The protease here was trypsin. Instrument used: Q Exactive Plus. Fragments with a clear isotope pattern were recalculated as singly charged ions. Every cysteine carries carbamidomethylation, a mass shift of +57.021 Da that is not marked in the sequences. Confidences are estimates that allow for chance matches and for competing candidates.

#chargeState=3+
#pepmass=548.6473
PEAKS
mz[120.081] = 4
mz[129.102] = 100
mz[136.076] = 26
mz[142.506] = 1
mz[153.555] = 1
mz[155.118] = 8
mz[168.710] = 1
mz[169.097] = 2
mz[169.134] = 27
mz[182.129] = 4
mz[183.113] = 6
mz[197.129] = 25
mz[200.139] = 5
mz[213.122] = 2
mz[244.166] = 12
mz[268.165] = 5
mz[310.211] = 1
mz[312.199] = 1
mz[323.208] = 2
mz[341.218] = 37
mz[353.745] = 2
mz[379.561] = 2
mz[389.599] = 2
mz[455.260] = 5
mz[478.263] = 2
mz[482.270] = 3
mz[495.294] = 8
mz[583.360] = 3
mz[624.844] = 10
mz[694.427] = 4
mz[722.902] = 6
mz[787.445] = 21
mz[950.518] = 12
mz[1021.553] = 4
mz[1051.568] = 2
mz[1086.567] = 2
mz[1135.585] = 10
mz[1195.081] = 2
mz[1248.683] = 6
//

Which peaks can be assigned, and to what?
120.081: imm(F)
129.102: y1-H2O
136.076: imm(Y)
169.097: int. AP
169.134: int. PV-CO
182.129: b2-H2O
183.113: b2-NH3
197.129: int. PV
200.139: b2
244.166: y2
268.165: int. APV
310.211: int. PVI
312.199: b6++
323.208: y3-H2O
341.218: y3
455.260: y4
482.270: y13+++
495.294: int. PVINA
583.360: y5
624.844: y11++
694.427: b7
722.902: y13++
787.445: y7
950.518: y8
1021.553: y9
1135.585: y10
1248.683: y11

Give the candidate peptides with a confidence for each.
KAPVINAYGFKNPPK, firm